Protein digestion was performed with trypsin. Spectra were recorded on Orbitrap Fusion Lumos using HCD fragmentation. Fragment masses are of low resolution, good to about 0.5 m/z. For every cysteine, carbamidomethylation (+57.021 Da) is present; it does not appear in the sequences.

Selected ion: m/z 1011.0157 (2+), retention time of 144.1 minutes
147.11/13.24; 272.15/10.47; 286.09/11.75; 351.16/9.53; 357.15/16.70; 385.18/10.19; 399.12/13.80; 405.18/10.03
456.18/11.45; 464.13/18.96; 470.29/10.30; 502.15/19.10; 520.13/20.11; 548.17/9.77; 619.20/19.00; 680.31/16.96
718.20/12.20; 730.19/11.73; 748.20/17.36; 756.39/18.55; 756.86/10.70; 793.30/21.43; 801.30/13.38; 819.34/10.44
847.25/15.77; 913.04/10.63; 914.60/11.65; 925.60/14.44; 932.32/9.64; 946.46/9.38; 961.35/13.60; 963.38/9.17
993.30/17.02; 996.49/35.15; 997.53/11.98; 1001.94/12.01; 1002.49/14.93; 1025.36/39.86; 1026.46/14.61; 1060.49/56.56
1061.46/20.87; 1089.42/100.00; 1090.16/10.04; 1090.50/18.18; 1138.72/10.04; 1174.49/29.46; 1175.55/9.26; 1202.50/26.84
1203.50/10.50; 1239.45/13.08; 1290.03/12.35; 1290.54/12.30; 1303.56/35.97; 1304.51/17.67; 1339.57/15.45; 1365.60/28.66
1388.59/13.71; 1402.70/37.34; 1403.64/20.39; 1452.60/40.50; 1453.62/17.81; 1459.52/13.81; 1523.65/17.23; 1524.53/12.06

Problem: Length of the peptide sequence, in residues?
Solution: Residue count: 19.

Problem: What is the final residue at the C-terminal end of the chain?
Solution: K, that is, lysine.

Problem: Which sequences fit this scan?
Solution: YGLADVVENPGIITDIGM(ox)K (prob. 0.99)

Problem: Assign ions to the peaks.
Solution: y1 (147.11), y3 (351.16), b4 (405.18), y4 (464.13), b5-18 (502.15), b5 (520.13), b6 (619.20), y6 (680.31), b7 (718.20), y7 (793.30), a8 (819.34), b8 (847.25), b9 (961.35), y9 (963.38), prec-18^2 (1001.94), y10 (1060.49), y10 M+1 (1061.46), y11 (1174.49), y11 M+1 (1175.55), y12 (1303.56), y12 M+1 (1304.51), y13 (1402.70), y13 M+1 (1403.64)

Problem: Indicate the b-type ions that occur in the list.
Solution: b4, b5, b6, b7, b8 and b9.